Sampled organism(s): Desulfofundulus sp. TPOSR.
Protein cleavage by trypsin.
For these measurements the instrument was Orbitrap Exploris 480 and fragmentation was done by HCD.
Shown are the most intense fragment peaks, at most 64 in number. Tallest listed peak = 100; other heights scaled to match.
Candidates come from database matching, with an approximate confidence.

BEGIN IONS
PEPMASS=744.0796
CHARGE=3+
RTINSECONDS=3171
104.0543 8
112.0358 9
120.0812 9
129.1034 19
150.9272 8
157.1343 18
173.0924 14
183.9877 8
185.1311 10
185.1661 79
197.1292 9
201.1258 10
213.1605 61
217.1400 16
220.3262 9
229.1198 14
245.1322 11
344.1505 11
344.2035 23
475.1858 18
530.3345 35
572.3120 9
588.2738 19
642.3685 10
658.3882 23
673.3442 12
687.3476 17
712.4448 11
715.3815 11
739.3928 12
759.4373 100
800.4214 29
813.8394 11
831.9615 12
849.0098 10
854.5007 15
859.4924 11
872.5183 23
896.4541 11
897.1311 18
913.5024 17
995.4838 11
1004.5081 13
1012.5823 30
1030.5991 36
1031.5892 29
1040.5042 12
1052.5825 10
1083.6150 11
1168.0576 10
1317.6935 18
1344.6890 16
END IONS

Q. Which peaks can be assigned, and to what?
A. y6 = 530.33 | y7 = 658.39 | y8 = 759.44 | y9 = 872.52 | y11 = 1030.60 | y14 = 1317.69 | b2 = 213.16 | b3 = 344.20 | b5 = 572.31 | b6 = 687.35 | b7 = 800.42 | b8 = 913.50 | y1-H2O = 129.10 | y9-H2O = 854.50 | y11-H2O = 1012.58 | y12-H2O = 1083.62 | a2 = 185.17 | int TA = 173.09 | int ID-CO = 201.13 | int ID = 229.12 | int IM = 245.13 | int MIDD = 475.19 | imm M = 104.05

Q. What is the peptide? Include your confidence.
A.
  VIMIDDIIDTAGTITQGAAALK - 90%

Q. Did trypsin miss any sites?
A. Count: 0.